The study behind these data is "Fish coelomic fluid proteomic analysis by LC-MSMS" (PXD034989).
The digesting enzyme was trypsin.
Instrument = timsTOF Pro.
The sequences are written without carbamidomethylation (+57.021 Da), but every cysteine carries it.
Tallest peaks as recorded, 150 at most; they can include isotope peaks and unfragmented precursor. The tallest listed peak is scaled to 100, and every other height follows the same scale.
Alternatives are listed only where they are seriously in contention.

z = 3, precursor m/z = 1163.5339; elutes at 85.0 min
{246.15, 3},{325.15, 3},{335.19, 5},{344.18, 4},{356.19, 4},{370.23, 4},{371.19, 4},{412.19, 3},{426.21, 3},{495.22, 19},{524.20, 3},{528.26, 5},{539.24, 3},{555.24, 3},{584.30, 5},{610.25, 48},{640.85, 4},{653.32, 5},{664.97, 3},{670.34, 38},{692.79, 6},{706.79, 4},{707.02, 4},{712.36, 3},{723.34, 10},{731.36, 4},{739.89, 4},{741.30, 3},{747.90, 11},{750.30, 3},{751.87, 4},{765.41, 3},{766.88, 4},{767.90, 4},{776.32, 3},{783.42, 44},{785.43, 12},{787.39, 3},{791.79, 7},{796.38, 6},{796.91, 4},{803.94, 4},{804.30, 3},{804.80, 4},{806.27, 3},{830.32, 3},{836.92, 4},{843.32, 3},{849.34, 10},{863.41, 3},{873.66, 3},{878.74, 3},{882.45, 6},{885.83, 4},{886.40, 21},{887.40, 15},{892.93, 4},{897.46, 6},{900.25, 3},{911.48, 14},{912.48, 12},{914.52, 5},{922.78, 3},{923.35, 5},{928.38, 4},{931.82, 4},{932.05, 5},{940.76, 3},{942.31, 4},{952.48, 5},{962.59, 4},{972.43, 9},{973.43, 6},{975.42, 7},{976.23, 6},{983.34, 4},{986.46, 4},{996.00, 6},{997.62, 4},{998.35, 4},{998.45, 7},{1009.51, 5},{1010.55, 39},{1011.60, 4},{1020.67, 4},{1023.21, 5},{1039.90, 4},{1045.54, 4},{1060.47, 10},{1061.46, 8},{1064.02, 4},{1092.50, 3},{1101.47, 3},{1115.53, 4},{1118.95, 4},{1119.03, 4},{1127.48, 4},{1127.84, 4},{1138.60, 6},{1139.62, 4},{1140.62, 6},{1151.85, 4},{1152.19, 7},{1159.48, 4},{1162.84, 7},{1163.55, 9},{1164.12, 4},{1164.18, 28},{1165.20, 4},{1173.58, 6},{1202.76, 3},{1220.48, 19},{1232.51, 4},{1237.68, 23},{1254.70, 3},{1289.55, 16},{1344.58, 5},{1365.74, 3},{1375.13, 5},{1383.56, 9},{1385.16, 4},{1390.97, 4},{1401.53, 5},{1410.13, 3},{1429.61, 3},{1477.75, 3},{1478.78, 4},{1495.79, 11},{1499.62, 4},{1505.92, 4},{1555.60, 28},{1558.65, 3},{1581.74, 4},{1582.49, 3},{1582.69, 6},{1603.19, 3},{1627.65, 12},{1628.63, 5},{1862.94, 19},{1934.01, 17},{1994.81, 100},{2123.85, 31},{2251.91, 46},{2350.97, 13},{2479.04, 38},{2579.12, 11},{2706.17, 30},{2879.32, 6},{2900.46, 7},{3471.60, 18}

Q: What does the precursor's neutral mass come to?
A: In daltons, 3487.580, from (m/z − 1.00728) × 3.

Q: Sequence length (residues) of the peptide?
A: Number of residues: 32.

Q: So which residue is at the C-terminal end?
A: Lysine (K)

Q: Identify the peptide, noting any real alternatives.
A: DVIGDGLIQVQVQEPAEAAGDYCSSYIDCSTK (very strong, 99%)

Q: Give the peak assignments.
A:
- 1994.81: y18
- 610.25: y5
- 2251.91: y20
- 783.42: b8
- 1010.55: b10
- 670.34: b7
- 2479.04: y22
- 2123.85: y19
- 2706.17: y24
- 1555.60: y13
- 1237.68: b12
- 886.40: y7
- 1220.48: y10
- 1862.94: b18
- 495.22: y4
- 1934.01: b19
- 1289.55: y23(2+)
- 887.40: y7 isotope
- 911.48: b9
- 2350.97: y21
- 1060.47: y9
- 849.34: y15(2+)
- 723.34: y6
- 1383.56: y11
- 1061.46: y9 isotope
- 1138.60: b11
- 2879.32: b27
- 1344.58: y24-H2O(2+)
- 335.19: y3
- 1139.62: b11 isotope
- 356.19: int(QVQ)
- 1410.13: y25(2+)
- 1477.75: b14-NH3
- 539.24: b6-H2O
- 1365.74: b13
- 765.41: b8-H2O

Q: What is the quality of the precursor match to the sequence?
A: Error in ppm: +1.1 (calculated m/z 1163.5326).